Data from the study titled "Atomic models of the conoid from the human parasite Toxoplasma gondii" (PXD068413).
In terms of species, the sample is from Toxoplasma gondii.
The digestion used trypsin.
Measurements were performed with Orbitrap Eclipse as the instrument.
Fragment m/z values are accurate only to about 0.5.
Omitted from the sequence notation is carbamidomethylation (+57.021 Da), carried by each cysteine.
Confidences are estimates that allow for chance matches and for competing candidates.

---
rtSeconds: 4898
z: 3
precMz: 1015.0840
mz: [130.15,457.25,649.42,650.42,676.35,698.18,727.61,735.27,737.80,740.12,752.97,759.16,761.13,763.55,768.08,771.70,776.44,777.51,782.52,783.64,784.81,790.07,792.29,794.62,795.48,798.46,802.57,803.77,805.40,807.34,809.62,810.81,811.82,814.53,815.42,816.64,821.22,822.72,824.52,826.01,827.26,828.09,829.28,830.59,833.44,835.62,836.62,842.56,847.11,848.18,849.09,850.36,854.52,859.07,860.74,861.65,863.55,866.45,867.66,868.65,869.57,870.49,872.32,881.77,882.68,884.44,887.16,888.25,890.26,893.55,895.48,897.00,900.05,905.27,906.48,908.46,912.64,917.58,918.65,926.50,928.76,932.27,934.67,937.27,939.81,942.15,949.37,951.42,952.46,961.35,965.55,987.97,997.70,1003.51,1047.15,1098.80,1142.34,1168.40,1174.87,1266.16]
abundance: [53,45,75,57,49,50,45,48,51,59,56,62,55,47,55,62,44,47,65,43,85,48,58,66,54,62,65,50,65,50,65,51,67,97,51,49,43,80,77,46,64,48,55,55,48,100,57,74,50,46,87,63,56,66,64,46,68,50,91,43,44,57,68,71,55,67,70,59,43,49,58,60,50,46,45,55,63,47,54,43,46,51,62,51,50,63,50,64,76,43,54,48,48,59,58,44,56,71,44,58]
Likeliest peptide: NVEYEPCSYPACGASCTYVWSDWNK
Chance of being right: 90%
Other possibilities: none found
Molecular formula: C133H183N33O44S3; Matched intensity: 6%; Backbone bonds with an ion: 4 of 24; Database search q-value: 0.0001; Protein: Microneme protein MIC2 (MIC2, S8F9G8); Observed mass: 3042.230 Da; Residues the ladder does not order: N1-Y9, P10-A11, C12-G13, A14-W20, S21-K25
Peaks accounted for:
867.66,y14(2+)
649.42,y5
951.42,y16(2+)
759.16,y12(2+)
1142.34,b9